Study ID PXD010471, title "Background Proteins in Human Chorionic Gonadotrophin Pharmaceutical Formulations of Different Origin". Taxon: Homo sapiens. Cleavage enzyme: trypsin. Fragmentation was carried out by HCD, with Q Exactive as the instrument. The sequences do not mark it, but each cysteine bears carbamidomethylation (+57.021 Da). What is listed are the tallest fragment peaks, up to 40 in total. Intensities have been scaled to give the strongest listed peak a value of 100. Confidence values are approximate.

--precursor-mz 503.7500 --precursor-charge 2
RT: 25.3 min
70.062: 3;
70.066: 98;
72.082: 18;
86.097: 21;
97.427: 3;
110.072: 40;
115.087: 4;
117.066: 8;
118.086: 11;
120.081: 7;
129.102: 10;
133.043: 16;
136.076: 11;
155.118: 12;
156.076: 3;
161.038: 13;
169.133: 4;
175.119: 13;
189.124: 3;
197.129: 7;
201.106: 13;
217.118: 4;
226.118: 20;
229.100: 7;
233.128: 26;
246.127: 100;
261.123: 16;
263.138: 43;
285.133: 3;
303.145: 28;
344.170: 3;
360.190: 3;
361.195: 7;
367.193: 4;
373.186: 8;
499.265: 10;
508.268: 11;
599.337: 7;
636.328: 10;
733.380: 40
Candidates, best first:
1. CIPQFWR (confidence 0.99)
Modifications: only the fixed ones
Chemical formula: C47H67N13O10S
Mass error: -0.0 ppm
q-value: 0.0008
Observed mass: 1005.485 Da
Residues whose order the peaks leave open: C1-I2
Identified fragments:
- 70.066: P immonium
- 86.097: L/I immonium
- 120.081: F immonium
- 133.043: a1
- 175.119: y1
- 226.118: internal PQ
- 246.127: a2
- 344.170: y2-NH3
- 361.195: y2
- 367.193: y5++
- 373.186: internal PQF
- 508.268: y3
- 636.328: y4
- 733.380: y5